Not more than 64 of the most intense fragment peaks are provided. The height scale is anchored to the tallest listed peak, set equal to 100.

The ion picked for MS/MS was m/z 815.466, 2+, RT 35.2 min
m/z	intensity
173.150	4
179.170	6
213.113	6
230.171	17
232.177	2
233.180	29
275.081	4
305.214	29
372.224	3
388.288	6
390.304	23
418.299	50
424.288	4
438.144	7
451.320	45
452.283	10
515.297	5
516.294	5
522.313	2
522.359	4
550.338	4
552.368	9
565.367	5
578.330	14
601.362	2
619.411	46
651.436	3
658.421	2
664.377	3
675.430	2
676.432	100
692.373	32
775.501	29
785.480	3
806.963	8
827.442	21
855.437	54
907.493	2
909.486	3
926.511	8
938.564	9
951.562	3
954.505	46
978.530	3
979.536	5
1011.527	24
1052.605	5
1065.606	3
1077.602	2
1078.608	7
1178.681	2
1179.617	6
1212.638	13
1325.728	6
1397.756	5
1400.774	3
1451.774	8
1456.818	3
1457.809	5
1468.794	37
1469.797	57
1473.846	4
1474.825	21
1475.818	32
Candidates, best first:
1. [TMTpro]-IC[Carbamidomethyl]NYVGPAK[TMTpro] (confidence 0.99)
Calculated monoisotopic mass: 1628.9205 Da; Backbone bonds with an ion: 8 of 8; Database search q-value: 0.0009; Protein match: Nuclear factor NF-kappa-B p105 subunit (NFKB1, P19838); Protein positions: 86-94; Order taken from the database: none
Fragment assignments:
* 275.081 = C[Carbamidomethyl]N internal
* 305.214 = whole tag
* 390.304 = a1
* 418.299 = b1
* 438.144 = C[Carbamidomethyl]NY internal
* 451.320 = y1
* 522.359 = y2
* 550.338 = a2
* 578.330 = b2
* 619.411 = y3
* 658.421 = y4-18
* 664.377 = a3
* 676.432 = y4
* 692.373 = b3
* 775.501 = y5
* 806.963 = precursor-17^2+
* 827.442 = a4
* 855.437 = b4
* 926.511 = a5
* 938.564 = y6
* 954.505 = b5
* 1011.527 = b6
* 1052.605 = y7
* 1179.617 = b8
* 1212.638 = y8
Probable second peptide in the scan: [TMTpro]-FINNNAVTK[TMTpro] [z=2] - y2 552.368, b2 565.367, y3 651.436, b5 907.493, b6 978.530, b7 1077.602

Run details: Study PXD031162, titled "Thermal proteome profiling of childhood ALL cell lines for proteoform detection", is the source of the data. Sample origin: Homo sapiens. Conditions of this sample: material: cells; health: childhood B cell precursor acute lymphoblastic leukemia; extract: soluble protein after heat treatment; fraction: 56. Proteins were digested with trypsin. The spectra come from Q Exactive HF, and fragmentation was by HCD.